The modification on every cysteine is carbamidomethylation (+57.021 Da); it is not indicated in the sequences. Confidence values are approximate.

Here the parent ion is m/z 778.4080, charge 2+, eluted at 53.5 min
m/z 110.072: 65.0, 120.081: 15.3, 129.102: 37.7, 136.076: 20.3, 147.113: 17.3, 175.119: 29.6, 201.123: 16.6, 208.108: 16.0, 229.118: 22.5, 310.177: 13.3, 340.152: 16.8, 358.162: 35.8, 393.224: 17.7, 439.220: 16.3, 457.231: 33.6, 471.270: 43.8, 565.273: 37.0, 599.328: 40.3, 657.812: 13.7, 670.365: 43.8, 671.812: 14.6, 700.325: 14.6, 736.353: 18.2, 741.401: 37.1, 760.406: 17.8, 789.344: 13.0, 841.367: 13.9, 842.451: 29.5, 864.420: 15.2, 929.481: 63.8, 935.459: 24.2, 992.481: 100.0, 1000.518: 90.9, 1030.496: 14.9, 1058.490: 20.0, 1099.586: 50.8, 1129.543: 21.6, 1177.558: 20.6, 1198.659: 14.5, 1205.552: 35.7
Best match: EVEVVASTAAGAPAQR (very high, 99%)
Calculated mass: 1554.8002 Da
Matched intensity: 49%
Cleavages seen: 11 of 15
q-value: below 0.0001
Source protein: KN motif and ankyrin repeat domain-containing protein 2 (KANK2, Q63ZY3)
Position in protein: 338-353
Order taken from the database: E1-V2, G11-A12, P13-Q15
Annotated peaks: y1 (175.119) | y4 (471.270) | y6 (599.328) | y7 (670.365) | y8 (741.401) | y9 (842.451) | y10 (929.481) | y11 (1000.518) | y12 (1099.586) | y13 (1198.659) | b2 (229.118) | b3 (358.162) | b4 (457.231) | b3-18 (340.152) | b4-18 (439.220) | a2 (201.123)

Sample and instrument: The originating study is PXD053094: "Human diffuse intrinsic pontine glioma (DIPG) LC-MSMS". Source species: Homo sapiens. The sample: material: anti-Flag immunoprecipitate from whole-cell lysate; extract: Flag affinity pull-down, SDS-PAGE gel bands. Proteolysis: trypsin. Instrument and fragmentation method: Q Exactive HF, HCD.